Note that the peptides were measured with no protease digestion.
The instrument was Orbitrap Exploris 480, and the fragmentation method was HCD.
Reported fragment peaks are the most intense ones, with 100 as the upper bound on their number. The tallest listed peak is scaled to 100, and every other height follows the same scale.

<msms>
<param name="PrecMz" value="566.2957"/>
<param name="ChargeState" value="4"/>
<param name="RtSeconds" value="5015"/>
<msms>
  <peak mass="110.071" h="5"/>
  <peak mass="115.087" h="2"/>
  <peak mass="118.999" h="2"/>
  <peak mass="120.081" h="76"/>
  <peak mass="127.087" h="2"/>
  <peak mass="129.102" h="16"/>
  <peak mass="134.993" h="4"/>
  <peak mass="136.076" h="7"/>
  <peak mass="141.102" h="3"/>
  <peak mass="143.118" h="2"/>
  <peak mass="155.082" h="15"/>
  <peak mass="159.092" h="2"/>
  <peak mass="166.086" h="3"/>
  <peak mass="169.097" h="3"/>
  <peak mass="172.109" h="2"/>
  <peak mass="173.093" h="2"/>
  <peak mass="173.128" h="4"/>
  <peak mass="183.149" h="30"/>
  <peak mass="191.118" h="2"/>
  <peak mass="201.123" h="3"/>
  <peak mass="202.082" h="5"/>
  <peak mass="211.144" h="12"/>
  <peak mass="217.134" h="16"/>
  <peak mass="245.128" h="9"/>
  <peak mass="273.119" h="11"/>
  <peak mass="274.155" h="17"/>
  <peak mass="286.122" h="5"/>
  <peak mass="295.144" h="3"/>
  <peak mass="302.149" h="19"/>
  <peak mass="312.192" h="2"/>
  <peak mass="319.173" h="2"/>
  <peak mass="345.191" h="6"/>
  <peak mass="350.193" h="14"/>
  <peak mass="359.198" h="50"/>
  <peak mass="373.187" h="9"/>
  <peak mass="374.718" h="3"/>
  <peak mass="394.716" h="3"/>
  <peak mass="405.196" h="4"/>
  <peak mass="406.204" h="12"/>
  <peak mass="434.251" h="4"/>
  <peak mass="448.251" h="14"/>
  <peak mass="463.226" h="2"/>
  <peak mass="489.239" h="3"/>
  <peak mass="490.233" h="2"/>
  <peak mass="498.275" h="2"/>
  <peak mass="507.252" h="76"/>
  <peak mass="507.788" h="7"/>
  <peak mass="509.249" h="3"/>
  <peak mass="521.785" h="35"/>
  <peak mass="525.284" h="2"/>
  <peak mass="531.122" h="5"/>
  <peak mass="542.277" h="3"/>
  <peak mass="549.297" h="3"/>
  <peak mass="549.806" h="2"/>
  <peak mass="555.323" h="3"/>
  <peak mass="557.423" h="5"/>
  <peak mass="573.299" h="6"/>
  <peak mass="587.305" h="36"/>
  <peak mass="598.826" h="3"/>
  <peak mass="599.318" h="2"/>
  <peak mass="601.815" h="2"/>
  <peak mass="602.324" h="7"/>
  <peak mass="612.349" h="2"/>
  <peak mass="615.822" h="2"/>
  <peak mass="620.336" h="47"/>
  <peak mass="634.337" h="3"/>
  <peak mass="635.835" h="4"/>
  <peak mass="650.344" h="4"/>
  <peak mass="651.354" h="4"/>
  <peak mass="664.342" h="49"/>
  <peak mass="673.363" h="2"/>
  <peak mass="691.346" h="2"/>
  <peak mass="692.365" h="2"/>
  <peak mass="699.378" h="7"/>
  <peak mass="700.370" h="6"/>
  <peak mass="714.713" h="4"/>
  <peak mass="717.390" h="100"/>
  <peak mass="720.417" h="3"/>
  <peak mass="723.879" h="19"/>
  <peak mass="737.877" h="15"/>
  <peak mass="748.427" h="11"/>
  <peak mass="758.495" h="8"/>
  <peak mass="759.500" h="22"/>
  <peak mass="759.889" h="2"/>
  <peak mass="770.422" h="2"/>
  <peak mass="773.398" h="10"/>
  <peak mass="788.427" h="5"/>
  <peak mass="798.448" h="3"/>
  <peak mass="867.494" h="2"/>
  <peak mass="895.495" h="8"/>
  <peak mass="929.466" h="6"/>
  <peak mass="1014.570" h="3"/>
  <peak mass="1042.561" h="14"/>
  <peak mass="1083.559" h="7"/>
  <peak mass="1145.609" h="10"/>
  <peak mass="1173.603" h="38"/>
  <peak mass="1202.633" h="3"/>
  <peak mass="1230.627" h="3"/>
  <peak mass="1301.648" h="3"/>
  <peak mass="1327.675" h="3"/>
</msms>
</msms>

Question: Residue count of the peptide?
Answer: Residues: 20.

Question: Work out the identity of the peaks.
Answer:
  319.173 y3 +RGS
  406.204 y4 +S
  507.252 y5 +T
  620.336 y6 +L
  717.390 y7 +P
  359.198 y7++
  788.427 y8 +A
  394.716 y8++
  245.128 b2 +PF
  748.427 b6
  374.718 b6++
  895.495 b7 +F
  448.251 b7++
  1042.561 b8 +F
  521.785 b8++
  1173.603 b9 +M
  587.305 b9++
  635.835 b10++ +P
  1327.675 b11 +G
  664.342 b11++
  737.877 b12++ +F
  773.398 b13++ +A
  302.149 y3-NH3
  489.239 y5-H2O
  602.324 y6-H2O
  699.378 y7-H2O
  350.193 y7-H2O++
  770.422 y8-H2O
  217.134 a2
  867.494 a7
  1014.570 a8
  1145.609 a9
  127.087 int PG-CO
  141.102 int AP-CO
  155.082 int PG
  169.097 int AP
  183.149 int PL-CO
  211.144 int PL
  286.122 int MPG
  295.144 int FF
  312.192 int PLT
  373.187 int PGFA
  555.323 int PLTSR
  612.349 int PLTSRG
  110.071 Imm-H
  120.081 Imm-F

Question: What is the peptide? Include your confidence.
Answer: PFPRLHFFMPGFAPLTSRGS
Confidence in the match: 0.99

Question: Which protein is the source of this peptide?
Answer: Tubulin beta-4A chain (TUBB4A, P04350, Homo sapiens), residues 259 to 278 (shared; other genes: 7).

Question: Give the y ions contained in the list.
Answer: y3, y4, y5, y6, y7 and y8.

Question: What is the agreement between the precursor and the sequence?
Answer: Against the calculated m/z of 566.2965, the error is -1.4 ppm.